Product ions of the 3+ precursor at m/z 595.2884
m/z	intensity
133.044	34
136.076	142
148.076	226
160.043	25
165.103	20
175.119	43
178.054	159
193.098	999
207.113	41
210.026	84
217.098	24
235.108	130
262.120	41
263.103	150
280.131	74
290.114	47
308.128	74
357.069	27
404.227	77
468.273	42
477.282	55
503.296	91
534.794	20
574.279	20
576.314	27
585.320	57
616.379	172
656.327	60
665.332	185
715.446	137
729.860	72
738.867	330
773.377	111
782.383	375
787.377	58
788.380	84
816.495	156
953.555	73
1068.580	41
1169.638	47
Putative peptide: (cam)-YSFC(cam)TDHTVLVQTR - strong, 85%
Chemical formula: C77H118N22O25S
Calculated mass: 1782.8359 Da
Bonds covered: 12 of 13
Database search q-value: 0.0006
Organism: Homo sapiens
Observed mass: 1782.843 Da
Order not fixed by the main ion series: Q12-T13
What each peak is:
  133.044 imm C(cam)
  136.076 imm Y
  175.119 y(1)
  193.098 a(1)
  207.113 internal SF-CO
  217.098 internal SF-H2O
  235.108 internal SF
  280.131 a(2)
  290.114 b(2)-H2O
  308.128 b(2)
  404.227 y(3)
  468.273 y(8)-H2O++
  477.282 y(8)++
  503.296 y(4)
  534.794 y(9)++
  576.314 y(10)-H2O++
  585.320 y(10)++
  616.379 y(5)
  656.327 y(11)-H2O++
  665.332 y(11)++
  715.446 y(6)
  729.860 y(12)-H2O++
  738.867 y(12)++
  773.377 y(13)-H2O++
  782.383 y(13)++
  816.495 y(7)
  953.555 y(8)
  1068.580 y(9)
  1169.638 y(10)

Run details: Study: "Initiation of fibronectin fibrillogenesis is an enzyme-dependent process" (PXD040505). Species sampled: Homo sapiens. The digesting enzyme was trypsin. Fragmentation | HCD.